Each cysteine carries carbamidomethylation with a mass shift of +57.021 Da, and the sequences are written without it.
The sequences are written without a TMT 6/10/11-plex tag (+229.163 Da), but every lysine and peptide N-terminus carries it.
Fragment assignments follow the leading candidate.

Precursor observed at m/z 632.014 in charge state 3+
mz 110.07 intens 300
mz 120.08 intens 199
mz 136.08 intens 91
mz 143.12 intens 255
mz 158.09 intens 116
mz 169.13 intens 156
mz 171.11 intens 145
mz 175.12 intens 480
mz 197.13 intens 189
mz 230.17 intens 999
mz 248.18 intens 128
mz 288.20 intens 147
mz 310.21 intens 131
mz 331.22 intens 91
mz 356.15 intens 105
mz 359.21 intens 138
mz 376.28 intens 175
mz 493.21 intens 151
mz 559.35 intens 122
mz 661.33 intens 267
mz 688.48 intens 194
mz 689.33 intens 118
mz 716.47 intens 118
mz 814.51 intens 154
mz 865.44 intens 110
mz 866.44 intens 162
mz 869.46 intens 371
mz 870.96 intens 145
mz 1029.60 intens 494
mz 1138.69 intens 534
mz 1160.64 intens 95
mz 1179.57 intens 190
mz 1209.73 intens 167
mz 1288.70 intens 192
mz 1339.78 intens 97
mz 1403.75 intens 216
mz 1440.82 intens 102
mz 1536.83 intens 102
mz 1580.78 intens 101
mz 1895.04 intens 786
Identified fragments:
120.08,imm(F)
158.09,y1-17
175.12,y1
230.17,intact tag
288.20,y2
331.22,a1
359.21,b1
688.48,a2
716.47,b2
865.44,y7
1029.60,b5
1160.64,b6
1288.70,b7
Peptide matches:
  EKPTDMQNFGLR | almost certain
Formula: C77[13C]8H138N20[15N]2O24S
Share of listed intensity explained: 38%
Protein's organism: Homo sapiens
Neutral mass: 1893.020 Da

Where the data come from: Organism of origin: Homo sapiens. Conditions of this sample: strain: iPSC line with NKX2-1 GFP and SFTPC tdTomato reporters; material: iPSC-derived alveolar epithelial type 2 cells; genotype: doxycycline-inducible KRAS G12D in AAVS1; extract: whole proteome; tmt mix: doxycycline vs vehicle. Digestion enzyme: trypsin. The spectra were recorded on Q Exactive HF-X. Note that fragments of known charge are reported as if singly charged.